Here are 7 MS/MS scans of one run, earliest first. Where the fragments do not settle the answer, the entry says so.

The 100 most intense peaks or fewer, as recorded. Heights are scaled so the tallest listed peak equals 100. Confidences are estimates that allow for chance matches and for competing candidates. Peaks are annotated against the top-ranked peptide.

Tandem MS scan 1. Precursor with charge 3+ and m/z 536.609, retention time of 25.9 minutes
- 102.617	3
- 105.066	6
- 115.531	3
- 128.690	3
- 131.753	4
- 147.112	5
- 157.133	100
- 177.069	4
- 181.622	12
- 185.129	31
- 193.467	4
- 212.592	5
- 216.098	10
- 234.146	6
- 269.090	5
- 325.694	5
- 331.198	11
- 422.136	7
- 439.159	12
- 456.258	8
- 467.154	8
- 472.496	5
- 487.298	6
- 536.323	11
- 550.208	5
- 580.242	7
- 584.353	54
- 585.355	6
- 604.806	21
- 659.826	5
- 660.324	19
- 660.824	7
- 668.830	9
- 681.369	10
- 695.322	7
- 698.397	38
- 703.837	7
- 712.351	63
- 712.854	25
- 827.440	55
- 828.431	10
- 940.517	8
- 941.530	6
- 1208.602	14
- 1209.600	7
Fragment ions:
m/z 147.112: y_1
m/z 234.146: y_2
m/z 331.198: y_3
m/z 487.298: y_4
m/z 584.353: y_5
m/z 698.397: y_6
m/z 827.440: y_7
m/z 940.517: y_8
m/z 1208.602: y_11
m/z 604.806: y_11++
m/z 668.830: y_12++
m/z 712.351: y_13++
m/z 185.129: b_2
m/z 681.369: y_6-NH3
m/z 659.826: y_12-H2O++
m/z 660.324: y_12-NH3++
m/z 703.837: y_13-NH3++
m/z 157.133: a_2
m/z 216.098: internal-SQ
m/z 269.090: internal-N[-17.0265]GN
m/z 585.355: y_5 isotope
m/z 660.824: y_12-NH3++ isotope
m/z 712.854: y_13++ isotope
m/z 1209.600: y_11 isotope
Best match: ALSQN[-17.0265]GNIENPRPSK 0.35 / ALSQNGN[-17.0265]IENPRPSK 0.35
Same sequence; the site is what is uncertain.
Neutral mass: 1606.805 Da

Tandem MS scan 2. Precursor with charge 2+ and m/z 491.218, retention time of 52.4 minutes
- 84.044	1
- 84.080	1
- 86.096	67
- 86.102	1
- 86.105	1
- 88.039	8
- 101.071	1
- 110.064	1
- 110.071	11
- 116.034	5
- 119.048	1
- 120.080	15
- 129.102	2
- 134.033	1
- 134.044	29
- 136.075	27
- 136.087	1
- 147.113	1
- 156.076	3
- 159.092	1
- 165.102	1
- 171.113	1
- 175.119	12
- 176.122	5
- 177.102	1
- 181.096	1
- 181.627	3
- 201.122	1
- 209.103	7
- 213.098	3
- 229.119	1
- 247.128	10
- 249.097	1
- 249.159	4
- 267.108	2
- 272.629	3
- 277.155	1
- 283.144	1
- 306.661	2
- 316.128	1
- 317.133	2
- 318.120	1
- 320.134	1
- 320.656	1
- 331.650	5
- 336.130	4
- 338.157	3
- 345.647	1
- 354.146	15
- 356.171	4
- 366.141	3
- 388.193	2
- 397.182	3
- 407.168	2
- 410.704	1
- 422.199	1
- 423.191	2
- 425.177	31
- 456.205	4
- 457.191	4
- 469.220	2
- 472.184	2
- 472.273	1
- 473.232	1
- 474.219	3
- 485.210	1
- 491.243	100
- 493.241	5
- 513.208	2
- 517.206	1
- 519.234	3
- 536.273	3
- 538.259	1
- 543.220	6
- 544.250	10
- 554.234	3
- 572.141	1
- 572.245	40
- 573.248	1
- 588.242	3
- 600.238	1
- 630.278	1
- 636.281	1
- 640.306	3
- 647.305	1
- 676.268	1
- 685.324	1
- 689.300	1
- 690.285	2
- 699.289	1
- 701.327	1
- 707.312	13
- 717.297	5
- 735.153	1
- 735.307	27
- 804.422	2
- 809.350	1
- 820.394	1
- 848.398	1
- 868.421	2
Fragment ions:
m/z 134.044: y_1
m/z 247.128: y_2
m/z 425.177: b_4
m/z 572.245: b_5
m/z 735.307: b_6
m/z 848.398: b_7
m/z 116.034: y_1-H2O
m/z 229.119: y_2-H2O
m/z 336.130: b_3-H2O
m/z 407.168: b_4-H2O
m/z 554.234: b_5-H2O
m/z 717.297: b_6-H2O
m/z 397.182: a_4
m/z 544.250: a_5
m/z 707.312: a_6
m/z 820.394: a_7
m/z 209.103: internal-HA
m/z 249.097: internal-EH-H2O
m/z 249.159: internal-YL-CO
m/z 267.108: internal-EH
m/z 277.155: internal-YL
m/z 356.171: internal-HAF
m/z 485.210: internal-EHAF
m/z 519.234: internal-HAFY
m/z 84.044: imm. E-H2O
m/z 86.096: imm. L/I
m/z 88.039: imm. D
m/z 110.071: imm. H
m/z 120.080: imm. F
m/z 136.075: imm. Y
m/z 573.248: b_5 isotope
Best match: SEHAFYLD 0.98
Cleavages seen: 4 of 7 | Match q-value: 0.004 | Neutral mass: 980.421 Da

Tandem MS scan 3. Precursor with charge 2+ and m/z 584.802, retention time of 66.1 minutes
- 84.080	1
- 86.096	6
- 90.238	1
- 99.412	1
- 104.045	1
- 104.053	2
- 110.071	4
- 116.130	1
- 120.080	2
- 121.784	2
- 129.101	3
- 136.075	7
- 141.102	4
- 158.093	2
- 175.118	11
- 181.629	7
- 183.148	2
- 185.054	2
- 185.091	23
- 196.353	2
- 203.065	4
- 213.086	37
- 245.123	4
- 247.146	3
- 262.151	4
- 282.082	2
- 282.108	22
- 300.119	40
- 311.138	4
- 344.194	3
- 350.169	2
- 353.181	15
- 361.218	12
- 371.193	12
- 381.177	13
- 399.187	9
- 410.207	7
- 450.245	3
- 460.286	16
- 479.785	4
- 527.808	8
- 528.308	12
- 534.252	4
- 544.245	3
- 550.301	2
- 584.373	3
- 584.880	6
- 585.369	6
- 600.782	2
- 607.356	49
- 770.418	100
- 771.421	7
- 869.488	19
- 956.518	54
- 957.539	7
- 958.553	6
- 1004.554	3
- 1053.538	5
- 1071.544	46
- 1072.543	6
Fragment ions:
m/z 175.118: y_1
m/z 262.151: y_2
m/z 361.218: y_3
m/z 460.286: y_4
m/z 607.356: y_5
m/z 770.418: y_6
m/z 869.488: y_7
m/z 956.518: y_8
m/z 1071.544: y_9
m/z 213.086: b_2
m/z 300.119: b_3
m/z 399.187: b_4
m/z 158.093: y_1-NH3
m/z 245.123: y_2-NH3
m/z 344.194: y_3-NH3
m/z 1053.538: y_9-H2O
m/z 282.108: b_3-H2O
m/z 381.177: b_4-H2O
m/z 544.245: b_5-H2O
m/z 185.091: a_2
m/z 371.193: a_4
m/z 185.054: internal-DS-H2O
m/z 203.065: internal-DS
m/z 311.138: internal-YF
m/z 350.169: internal-SVY
m/z 410.207: internal-VYF
m/z 120.080: imm. F
m/z 136.075: imm. Y
m/z 771.421: y_6 isotope
m/z 1072.543: y_9 isotope
Best match: PDSVYFVVSR 0.99
Cleavages seen: 9 of 9 | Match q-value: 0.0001 | Neutral mass: 1167.589 Da

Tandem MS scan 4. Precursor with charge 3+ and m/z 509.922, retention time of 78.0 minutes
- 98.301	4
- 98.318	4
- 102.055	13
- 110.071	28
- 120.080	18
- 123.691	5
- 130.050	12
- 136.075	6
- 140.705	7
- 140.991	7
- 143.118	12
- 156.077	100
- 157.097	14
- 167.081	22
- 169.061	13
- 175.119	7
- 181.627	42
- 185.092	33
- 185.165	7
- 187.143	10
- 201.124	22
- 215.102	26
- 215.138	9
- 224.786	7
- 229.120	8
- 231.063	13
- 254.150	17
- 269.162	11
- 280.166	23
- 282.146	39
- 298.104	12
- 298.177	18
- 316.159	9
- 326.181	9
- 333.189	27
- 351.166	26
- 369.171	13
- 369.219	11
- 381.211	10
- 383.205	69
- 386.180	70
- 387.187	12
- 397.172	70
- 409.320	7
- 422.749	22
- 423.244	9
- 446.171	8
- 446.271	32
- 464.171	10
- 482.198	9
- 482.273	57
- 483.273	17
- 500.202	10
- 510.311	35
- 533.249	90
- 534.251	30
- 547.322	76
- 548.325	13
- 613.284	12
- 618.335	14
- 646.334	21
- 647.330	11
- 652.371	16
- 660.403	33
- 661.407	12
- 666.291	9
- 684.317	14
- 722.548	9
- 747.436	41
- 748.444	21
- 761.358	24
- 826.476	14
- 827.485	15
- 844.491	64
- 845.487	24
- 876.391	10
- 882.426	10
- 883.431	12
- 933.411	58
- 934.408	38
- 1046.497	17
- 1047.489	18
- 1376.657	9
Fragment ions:
m/z 156.077: y_1
m/z 269.162: y_2
m/z 326.181: y_3
m/z 383.205: y_4
m/z 482.273: y_5
m/z 652.371: y_7
m/z 882.426: y_9
m/z 386.180: b_4
m/z 533.249: b_5
m/z 646.334: b_6
m/z 761.358: b_7
m/z 876.391: b_8
m/z 933.411: b_9
m/z 1046.497: b_10
m/z 618.335: a_6
m/z 110.071: imm. H
m/z 120.080: imm. F
m/z 387.187: b_4 isotope
m/z 483.273: y_5 isotope
m/z 534.251: b_5 isotope
m/z 934.408: b_9 isotope
Best match: RGGDFIDDGLVGGIH 0.99
Cleavages seen: 11 of 14 | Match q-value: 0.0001 | Neutral mass: 1526.744 Da

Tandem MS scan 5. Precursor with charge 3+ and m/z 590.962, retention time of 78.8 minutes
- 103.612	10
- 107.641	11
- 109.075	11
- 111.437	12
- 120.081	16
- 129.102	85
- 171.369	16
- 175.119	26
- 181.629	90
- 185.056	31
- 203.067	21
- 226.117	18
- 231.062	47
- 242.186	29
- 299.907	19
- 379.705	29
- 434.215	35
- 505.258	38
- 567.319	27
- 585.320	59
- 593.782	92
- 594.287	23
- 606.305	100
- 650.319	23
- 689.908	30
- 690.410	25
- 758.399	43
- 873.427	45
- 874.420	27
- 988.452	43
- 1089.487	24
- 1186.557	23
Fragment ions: none
Best match: unidentified
Neutral mass: 1769.864 Da

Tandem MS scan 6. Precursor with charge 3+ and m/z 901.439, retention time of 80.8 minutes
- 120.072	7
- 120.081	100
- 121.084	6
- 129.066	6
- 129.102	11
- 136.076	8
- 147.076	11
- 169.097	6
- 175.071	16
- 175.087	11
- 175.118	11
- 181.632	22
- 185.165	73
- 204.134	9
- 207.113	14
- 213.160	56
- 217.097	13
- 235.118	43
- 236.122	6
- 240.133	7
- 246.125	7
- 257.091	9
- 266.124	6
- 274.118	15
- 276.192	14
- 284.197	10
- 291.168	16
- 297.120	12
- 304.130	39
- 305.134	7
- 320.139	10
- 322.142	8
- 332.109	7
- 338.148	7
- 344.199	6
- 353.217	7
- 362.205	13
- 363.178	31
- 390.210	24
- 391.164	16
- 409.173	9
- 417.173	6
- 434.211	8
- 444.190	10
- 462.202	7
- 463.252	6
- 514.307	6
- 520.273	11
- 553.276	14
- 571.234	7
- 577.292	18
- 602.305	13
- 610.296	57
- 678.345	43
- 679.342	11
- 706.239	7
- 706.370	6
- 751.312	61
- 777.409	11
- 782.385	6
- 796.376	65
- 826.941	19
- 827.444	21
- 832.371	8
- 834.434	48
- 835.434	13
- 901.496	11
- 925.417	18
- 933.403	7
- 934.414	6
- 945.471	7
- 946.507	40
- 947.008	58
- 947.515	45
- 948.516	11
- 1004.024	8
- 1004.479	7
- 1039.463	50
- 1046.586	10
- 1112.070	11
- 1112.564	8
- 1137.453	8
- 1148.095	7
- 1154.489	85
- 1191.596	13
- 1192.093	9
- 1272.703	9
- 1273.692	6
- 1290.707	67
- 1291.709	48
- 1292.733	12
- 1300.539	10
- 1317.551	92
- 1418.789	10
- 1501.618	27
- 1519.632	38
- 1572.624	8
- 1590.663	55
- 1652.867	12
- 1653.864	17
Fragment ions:
m/z 204.134: y_2
m/z 291.168: y_3
m/z 362.205: y_4
m/z 463.252: y_5
m/z 520.273: y_6
m/z 577.292: y_7
m/z 678.345: y_8
m/z 777.409: y_9
m/z 834.434: y_10
m/z 1046.586: y_12
m/z 1290.707: y_14
m/z 1652.867: y_17
m/z 826.941: y_17++
m/z 946.507: y_20++
m/z 1004.024: y_21++
m/z 1112.070: y_23++
m/z 175.071: b_2
m/z 322.142: b_3
m/z 409.173: b_4
m/z 129.102: y_1-H2O
m/z 344.199: y_4-H2O
m/z 1272.703: y_14-H2O
m/z 304.130: b_3-H2O
m/z 391.164: b_4-H2O
m/z 462.202: b_5-H2O
m/z 1004.479: b_20-NH3++
m/z 147.076: a_2
m/z 240.133: internal-PAA
m/z 332.109: internal-TDD
m/z 363.178: internal-PHQ
m/z 514.307: internal-PFVIG
m/z 602.305: internal-PAAPHQ
m/z 706.370: internal-PHQPFV
m/z 120.081: imm. F
m/z 121.084: imm. F isotope
m/z 305.134: b_3-H2O isotope
m/z 827.444: y_17++ isotope
m/z 835.434: y_10 isotope
m/z 947.008: y_20++ isotope
m/z 947.515: y_20++ 2nd isotope
m/z 1112.564: y_23++ isotope
m/z 1291.709: y_14 isotope
m/z 1653.864: y_17 isotope
Best match: SSFSATDDPAAPHQPFVIGVTGGTASGK 0.99
Cleavages seen: 18 of 27 | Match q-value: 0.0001 | Species: Arabidopsis thaliana | Neutral mass: 2701.295 Da

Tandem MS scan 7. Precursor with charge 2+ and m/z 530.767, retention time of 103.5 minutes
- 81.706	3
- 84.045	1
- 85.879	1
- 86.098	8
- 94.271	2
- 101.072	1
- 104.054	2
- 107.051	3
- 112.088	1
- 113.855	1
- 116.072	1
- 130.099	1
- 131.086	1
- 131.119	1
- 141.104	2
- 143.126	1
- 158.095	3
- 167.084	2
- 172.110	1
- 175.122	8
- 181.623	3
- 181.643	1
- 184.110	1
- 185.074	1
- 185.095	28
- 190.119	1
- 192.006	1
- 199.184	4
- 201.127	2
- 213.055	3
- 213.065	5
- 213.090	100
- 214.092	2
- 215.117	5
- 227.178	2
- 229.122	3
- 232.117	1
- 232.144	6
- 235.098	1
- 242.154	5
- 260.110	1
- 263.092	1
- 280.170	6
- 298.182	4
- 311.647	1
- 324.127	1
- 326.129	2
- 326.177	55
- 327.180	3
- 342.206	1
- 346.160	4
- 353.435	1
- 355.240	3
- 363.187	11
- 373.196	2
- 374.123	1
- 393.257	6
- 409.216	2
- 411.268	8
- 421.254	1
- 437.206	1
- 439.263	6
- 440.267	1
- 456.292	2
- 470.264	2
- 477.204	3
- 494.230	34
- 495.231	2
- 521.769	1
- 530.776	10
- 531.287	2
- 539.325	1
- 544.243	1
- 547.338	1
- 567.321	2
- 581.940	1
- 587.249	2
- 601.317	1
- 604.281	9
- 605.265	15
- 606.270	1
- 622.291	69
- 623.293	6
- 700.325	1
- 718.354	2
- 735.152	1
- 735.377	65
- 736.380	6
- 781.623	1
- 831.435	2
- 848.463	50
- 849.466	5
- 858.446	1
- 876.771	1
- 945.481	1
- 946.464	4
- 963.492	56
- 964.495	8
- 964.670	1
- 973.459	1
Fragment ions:
m/z 175.122: y_1
m/z 232.144: y_2
m/z 363.187: y_3
m/z 494.230: y_4
m/z 622.291: y_5
m/z 311.647: y_5++
m/z 735.377: y_6
m/z 848.463: y_7
m/z 963.492: y_8
m/z 213.090: b_2
m/z 326.177: b_3
m/z 439.263: b_4
m/z 567.321: b_5
m/z 158.095: y_1-NH3
m/z 215.117: y_2-NH3
m/z 346.160: y_3-NH3
m/z 477.204: y_4-NH3
m/z 605.265: y_5-NH3
m/z 718.354: y_6-NH3
m/z 831.435: y_7-NH3
m/z 945.481: y_8-H2O
m/z 946.464: y_8-NH3
m/z 421.254: b_4-H2O
m/z 185.095: a_2
m/z 298.182: a_3
m/z 411.268: a_4
m/z 539.325: a_5
m/z 521.769: precursor-H2O++
m/z 530.776: precursor++
m/z 199.184: internal-LL-CO
m/z 201.127: internal-DL-CO
m/z 227.178: internal-LL
m/z 229.122: internal-DL
m/z 232.117: internal-QM-CO
m/z 235.098: internal-MM-CO
m/z 242.154: internal-LQ
m/z 260.110: internal-QM
m/z 263.092: internal-MM
m/z 342.206: internal-DLL
m/z 355.240: internal-LLQ
m/z 373.196: internal-LQM
m/z 84.045: imm. Q-NH3
m/z 86.098: imm. L/I
m/z 101.072: imm. Q
m/z 104.054: imm. M
m/z 112.088: imm. R-NH3
m/z 214.092: b_2 isotope
m/z 327.180: b_3 isotope
m/z 440.267: b_4 isotope
m/z 495.231: y_4 isotope
m/z 606.270: y_5-NH3 isotope
m/z 623.293: y_5 isotope
m/z 736.380: y_6 isotope
m/z 849.466: y_7 isotope
m/z 964.495: y_8 isotope
Best match: PDLLQMMGR 0.99
Cleavages seen: 8 of 8 | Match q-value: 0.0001 | Neutral mass: 1059.519 Da

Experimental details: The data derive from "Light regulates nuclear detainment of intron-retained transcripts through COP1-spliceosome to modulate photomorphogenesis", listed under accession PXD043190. Sample source (organism): Arabidopsis thaliana. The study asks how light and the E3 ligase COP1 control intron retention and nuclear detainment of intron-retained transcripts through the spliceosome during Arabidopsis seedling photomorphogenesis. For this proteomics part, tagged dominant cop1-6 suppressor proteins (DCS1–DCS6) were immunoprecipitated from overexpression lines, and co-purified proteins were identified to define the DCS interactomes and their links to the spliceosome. Experimental condition: genotype: DCS3 overexpression (HA tag); treatment: immunoprecipitation bait DCS3 (HA tag). Enzyme used for proteolysis: trypsin. Which instrument and fragmentation? Orbitrap Fusion and HCD.